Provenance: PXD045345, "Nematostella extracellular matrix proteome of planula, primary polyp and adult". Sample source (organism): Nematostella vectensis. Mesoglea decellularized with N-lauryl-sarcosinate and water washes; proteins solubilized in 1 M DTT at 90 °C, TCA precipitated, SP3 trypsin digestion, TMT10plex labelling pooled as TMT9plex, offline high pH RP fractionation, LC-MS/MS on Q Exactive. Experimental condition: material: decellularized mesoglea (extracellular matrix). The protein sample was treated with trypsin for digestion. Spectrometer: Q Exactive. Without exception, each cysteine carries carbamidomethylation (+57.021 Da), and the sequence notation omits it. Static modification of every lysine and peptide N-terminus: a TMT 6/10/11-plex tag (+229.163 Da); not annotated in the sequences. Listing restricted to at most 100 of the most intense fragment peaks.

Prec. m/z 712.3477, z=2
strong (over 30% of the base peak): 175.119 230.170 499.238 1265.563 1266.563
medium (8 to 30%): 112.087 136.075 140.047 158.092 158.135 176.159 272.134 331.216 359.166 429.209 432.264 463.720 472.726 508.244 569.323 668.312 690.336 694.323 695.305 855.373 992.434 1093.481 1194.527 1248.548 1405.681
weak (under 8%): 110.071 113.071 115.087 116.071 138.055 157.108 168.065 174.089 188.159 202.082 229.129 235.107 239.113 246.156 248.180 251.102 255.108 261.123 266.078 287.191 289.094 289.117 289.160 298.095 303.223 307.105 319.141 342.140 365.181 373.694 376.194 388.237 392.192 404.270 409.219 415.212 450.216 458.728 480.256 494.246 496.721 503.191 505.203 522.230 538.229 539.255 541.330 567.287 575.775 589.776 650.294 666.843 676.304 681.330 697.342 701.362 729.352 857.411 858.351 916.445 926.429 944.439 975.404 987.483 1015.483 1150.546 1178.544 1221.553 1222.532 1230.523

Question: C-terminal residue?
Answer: Arginine, written R.

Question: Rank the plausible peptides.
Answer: TTHCQSAYAR
Chance of being right: 0.90

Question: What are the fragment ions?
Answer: immonium H = 110.071 | immonium R-NH3 = 112.087 | immonium Y = 136.075 | y1-H2O = 157.108 | y1-NH3 = 158.092 | y1 = 175.119 | y2-NH3 = 229.129 | intact tag = 230.170 | AY internal = 235.107 | TH internal = 239.113 | y2 = 246.156 | CQ internal = 289.094 | HC internal = 298.095 | a1 = 303.223 | b1 = 331.216 | y3-NH3 = 392.192 | a2 = 404.270 | y3 = 409.219 | b5^2 = 429.209 | b2 = 432.264 | b6-H2O^2 = 463.720 | b6^2 = 472.726 | y4 = 480.256 | y8^2 = 496.721 | b7-H2O^2 = 499.238 | b7^2 = 508.244 | a3 = 541.330 | y5 = 567.287 | b3 = 569.323 | b8^2 = 589.776 | a4 = 701.362 | b4 = 729.352 | y7 = 855.373 | b5 = 857.411 | a6 = 916.445 | b6-H2O = 926.429 | b6 = 944.439 | y8-NH3 = 975.404 | a7 = 987.483 | y8 = 992.434 | b7 = 1015.483 | y9 = 1093.481 | a8 = 1150.546 | b8 = 1178.544

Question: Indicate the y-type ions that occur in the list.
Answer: y1, y2, y3, y4, y5, y7, y8 and y9.

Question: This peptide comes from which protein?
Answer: SUEL-type lectin domain-containing protein (NEMVEDRAFT_v1g118227, A7SH99), residues 39 to 48.

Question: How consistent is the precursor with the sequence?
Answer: Theoretical m/z 712.3511; mass error -4.8 ppm.

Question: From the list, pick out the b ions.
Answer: b1, b2, b3, b4, b5, b6, b7 and b8.